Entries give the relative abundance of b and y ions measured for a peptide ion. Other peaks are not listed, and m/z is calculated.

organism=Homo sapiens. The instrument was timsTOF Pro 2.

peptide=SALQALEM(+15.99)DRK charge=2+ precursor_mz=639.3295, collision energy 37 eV
272.160 | 86 b3
303.214 | 78 y2
400.219 | 89 b4
418.241 | 80 y3
565.276 | 93 y4
694.319 | 100 y5
713.383 | 45 b7
807.403 | 62 y6
878.440 | 20 y7
1006.499 | 48 y8

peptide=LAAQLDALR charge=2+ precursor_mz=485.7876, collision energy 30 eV
359.240 | 69 y3
474.267 | 100 y4
587.351 | 60 y5
715.410 | 53 y6
786.447 | 80 y7
857.484 | 88 y8

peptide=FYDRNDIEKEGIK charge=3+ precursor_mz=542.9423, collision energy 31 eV
408.745 | 41 y7^2+
446.261 | 47 y4
574.356 | 28 y5
658.844 | 100 y11^2+
696.310 | 99 b5
703.398 | 82 y6
740.376 | 54 y12^2+
740.857 | 88 b12^2+
811.337 | 21 b6
816.483 | 16 y7
924.421 | 6 b7
1053.464 | 35 b8
1181.559 | 38 b9
1367.623 | 35 b11

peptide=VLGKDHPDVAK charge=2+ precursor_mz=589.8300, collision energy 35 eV
398.276 | 12 b4
513.303 | 32 b5
529.298 | 87 y5
650.362 | 89 b6
666.357 | 82 y6
781.384 | 79 y7
862.442 | 63 b8
909.479 | 59 y8
961.510 | 57 b9
966.500 | 100 y9
1079.584 | 63 y10

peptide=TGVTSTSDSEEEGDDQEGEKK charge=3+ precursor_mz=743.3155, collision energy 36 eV
446.225 | 46 b5
567.749 | 70 y10^2+
797.821 | 90 y14^2+
833.400 | 65 y7
841.337 | 72 y15^2+
891.861 | 98 y16^2+
935.377 | 60 y17^2+
985.901 | 100 y18^2+
1134.491 | 77 y10
1263.534 | 42 y11
1392.576 | 46 y12

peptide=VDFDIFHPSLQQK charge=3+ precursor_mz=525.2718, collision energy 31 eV
275.171 | 41 y2
549.309 | 90 y9^2+
603.346 | 47 y5
650.322 | 33 b11^2+
680.356 | 48 y11^2+
700.399 | 71 y6
737.870 | 100 y12^2+
837.458 | 56 y7
984.526 | 60 y8
1097.610 | 44 y9

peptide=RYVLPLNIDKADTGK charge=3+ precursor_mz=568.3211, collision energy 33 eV
305.182 | 29 y3
315.192 | 68 b5^2+
367.688 | 46 y7^2+
419.240 | 38 b3
420.209 | 35 y4
424.230 | 48 y8^2+
481.251 | 38 y9^2+
491.246 | 26 y5
532.324 | 75 b4
586.320 | 53 y11^2+
619.341 | 100 y6
734.368 | 26 y7
742.461 | 37 b6
750.414 | 36 b13^2+
847.452 | 41 y8
856.504 | 43 b7
961.495 | 43 y9
1084.615 | 27 b9

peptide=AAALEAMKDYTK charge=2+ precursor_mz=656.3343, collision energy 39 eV
214.119 | 38 b3
248.160 | 36 y2
327.203 | 55 b4
411.224 | 34 y3
456.245 | 46 b5
526.251 | 72 y4
527.282 | 33 b6
654.346 | 43 y5
658.323 | 60 b7
785.386 | 37 y6
856.423 | 40 y7
901.445 | 58 b9
985.466 | 100 y8
1064.508 | 17 b10
1098.550 | 45 y9
1165.556 | 35 b11
1169.587 | 22 y10

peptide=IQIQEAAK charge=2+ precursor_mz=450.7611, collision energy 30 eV
289.187 | 69 y3
418.230 | 100 y4
546.288 | 51 y5
659.372 | 40 y6
787.431 | 78 y7

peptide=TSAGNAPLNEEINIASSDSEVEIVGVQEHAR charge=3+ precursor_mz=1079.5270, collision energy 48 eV
640.316 | 65 y5
712.362 | 99 b8
796.406 | 32 y7
826.405 | 93 b9
895.474 | 93 y8
1020.503 | 31 y19^2+
1368.178 | 100 y25^2+
1403.696 | 42 y26^2+
1424.702 | 62 b14

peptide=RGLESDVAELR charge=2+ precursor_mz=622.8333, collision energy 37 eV
288.203 | 96 y2
417.246 | 71 y3
456.257 | 67 b4
543.289 | 69 b5
587.351 | 100 y5
658.315 | 69 b6
702.378 | 39 y6
757.384 | 77 b7
789.410 | 67 y7
828.421 | 23 b8
918.453 | 66 y8
957.464 | 83 b9
1070.548 | 81 b10
1088.558 | 66 y10

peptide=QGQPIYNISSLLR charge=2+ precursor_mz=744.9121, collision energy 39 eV
288.203 | 67 y2
314.146 | 100 b3
401.287 | 33 y3
411.199 | 50 b4
488.319 | 62 y4
524.283 | 37 b5
575.351 | 55 y5
687.346 | 26 b6
688.435 | 37 y6
801.389 | 55 b7
802.478 | 77 y7
914.473 | 23 b8
965.541 | 92 y8
1078.625 | 13 y9
1175.678 | 44 y10
1303.737 | 29 y11